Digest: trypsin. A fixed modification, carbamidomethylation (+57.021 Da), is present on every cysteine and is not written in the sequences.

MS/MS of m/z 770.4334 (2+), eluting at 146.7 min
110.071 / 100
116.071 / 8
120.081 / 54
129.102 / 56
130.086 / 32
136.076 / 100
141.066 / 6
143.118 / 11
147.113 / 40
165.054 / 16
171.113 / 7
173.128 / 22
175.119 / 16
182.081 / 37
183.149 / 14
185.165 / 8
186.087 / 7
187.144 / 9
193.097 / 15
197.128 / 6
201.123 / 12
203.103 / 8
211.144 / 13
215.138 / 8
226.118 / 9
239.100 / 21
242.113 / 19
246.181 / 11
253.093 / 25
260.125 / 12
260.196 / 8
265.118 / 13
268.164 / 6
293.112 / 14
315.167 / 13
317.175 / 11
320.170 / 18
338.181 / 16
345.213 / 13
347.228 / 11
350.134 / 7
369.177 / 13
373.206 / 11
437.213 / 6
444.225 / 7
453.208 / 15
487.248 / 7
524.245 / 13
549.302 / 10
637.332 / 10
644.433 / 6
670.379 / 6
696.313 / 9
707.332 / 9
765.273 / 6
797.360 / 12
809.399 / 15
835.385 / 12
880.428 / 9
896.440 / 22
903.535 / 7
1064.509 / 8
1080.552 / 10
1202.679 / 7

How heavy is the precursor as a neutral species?
1538.852 Da, calculated as (m/z − 1.00728) × 2.

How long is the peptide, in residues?
The peptide is 14 residues long.

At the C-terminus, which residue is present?
It is lysine (K).

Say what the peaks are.
110.071 -> imm. H, 129.102 -> y1-H2O, 130.086 -> y1-NH3, 147.113 -> y1, 173.128 -> a2, 201.123 -> b2, 246.181 -> y2, 320.170 -> b3-H2O, 338.181 -> b3, 347.228 -> y3, 437.213 -> internal-LHDA, 444.225 -> internal-ALCV, 453.208 -> b4, 524.245 -> b5, 637.332 -> b6, 644.433 -> y6, 670.379 -> y12^2, 797.360 -> b7, 903.535 -> y8, 1080.552 -> b10, 1202.679 -> y11

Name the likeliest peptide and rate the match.
SLHDALCVLALTVK
Estimated confidence: high
Lower-ranked matches: none

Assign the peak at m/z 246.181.
The peak at m/z 246.181 belongs to y2, i.e. the last 2 residues (VK), charge 1+.

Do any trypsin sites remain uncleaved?
Zero.

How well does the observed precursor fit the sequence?
Compared with the calculated m/z (770.4318), the error amounts to +2.1 ppm.

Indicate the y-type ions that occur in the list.
y1, y2, y3, y6, y8, y11 and y12.